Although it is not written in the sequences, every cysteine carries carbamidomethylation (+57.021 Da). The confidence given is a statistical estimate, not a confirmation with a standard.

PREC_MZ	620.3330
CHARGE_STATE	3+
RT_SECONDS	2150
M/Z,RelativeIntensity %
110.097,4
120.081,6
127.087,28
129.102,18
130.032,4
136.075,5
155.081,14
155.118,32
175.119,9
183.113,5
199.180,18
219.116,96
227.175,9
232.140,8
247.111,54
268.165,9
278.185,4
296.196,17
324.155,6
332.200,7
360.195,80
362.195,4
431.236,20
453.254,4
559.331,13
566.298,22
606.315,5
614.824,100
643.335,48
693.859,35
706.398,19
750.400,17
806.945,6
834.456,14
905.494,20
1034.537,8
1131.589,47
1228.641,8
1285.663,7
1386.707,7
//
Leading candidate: M(ox)VIITGPPEAQFKAQGR, probability 99%
Modifications: oxidation on M1
Calculated monoisotopic mass: 1857.9771 Da
Matched intensity: 90%
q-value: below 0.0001
Residues the ladder does not order: M1-V2
Fragment assignments: immonium F 120.081; int GP-CO 127.087; int GP 155.081; y1 175.119; b2-CH4SO 183.113; int II-CO 199.180; a2 219.116; int II 227.175; y2 232.140; b2 247.111; b3-CH4SO 296.196; int PPE 324.155; a3 332.200; b3 360.195; y4 431.236; y8++ 453.254; y5 559.331; y10++ 566.298; y11-NH3++ 606.315; y11++ 614.824; y12++ 643.335; y13++ 693.859; y6 706.398; b14++ 750.400; y15++ 806.945; y7 834.456; y8 905.494; y9 1034.537; y10 1131.589; y11 1228.641; y12 1285.663; y13 1386.707

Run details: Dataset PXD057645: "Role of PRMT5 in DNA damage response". The sample material stems from Homo sapiens. Digestion of the proteins employed trypsin. Instrument = Orbitrap Exploris 240; fragmentation = HCD.